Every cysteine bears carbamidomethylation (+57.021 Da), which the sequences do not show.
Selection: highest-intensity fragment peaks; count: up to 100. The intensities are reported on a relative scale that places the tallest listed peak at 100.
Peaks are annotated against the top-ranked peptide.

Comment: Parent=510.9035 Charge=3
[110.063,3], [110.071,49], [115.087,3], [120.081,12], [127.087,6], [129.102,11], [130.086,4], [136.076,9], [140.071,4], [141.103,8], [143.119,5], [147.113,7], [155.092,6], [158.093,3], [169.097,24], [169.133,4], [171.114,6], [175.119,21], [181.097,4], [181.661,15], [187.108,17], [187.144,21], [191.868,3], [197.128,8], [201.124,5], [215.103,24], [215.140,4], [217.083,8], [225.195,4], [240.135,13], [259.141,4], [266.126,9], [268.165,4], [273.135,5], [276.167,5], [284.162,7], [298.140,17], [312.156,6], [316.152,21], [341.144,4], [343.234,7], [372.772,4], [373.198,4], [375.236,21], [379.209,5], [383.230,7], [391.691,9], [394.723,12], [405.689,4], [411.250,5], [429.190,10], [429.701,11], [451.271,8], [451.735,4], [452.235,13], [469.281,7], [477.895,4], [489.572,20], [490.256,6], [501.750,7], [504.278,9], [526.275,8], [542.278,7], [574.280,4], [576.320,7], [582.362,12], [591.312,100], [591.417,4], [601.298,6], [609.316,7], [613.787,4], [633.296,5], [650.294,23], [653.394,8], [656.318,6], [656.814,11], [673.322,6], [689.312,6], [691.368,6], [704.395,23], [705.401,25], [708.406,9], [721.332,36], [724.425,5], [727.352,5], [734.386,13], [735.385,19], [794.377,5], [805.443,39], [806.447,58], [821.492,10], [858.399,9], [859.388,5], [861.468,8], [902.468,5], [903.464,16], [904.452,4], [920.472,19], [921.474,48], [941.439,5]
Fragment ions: 110.07 (imm(H)), 120.08 (imm(F)), 158.09 (y1-NH3), 175.12 (y1), 266.13 (b2), 375.24 (y3), 379.21 (b3), 405.69 (b6(2+)), 429.70 (y7(2+)), 489.57 (parent-CH4SO(3+)), 490.26 (y4), 526.28 (b4), 601.30 (y10-CH4SO(2+)), 609.32 (b5-CH4SO), 633.30 (y10(2+)), 650.29 (y5), 673.32 (b5), 721.33 (y6), 858.40 (y7)
ID: HQLFM[Oxidation]HACDLSR
Confidence: 99%
Molecular formula: C64H99N21O19S2; Monoisotopic mass: 1529.6868 Da; Precursor mass error: +1.3 ppm; Share of listed intensity explained: 22%; Cleavages seen: 9 of 11; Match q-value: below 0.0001; From protein: Uncharacterized protein Rv2567 (Rv2567, P9WL97); Protein positions: 180-191; Species: Mycobacterium tuberculosis; Observed mass: 1529.689 Da
Apparently also in the isolation window: VDTISEVTR (2+, m/z 510.27): 215.10 (b2), 276.17 (y2), 316.15 (b3), 504.28 (y4), 591.31 (y5), 704.40 (y6), 805.44 (y7), 920.47 (y8)

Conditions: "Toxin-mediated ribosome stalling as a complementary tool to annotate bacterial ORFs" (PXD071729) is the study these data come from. Organism: Mycobacterium tuberculosis H37Rv. The enzyme used for digestion was trypsin. Measured on Orbitrap Eclipse.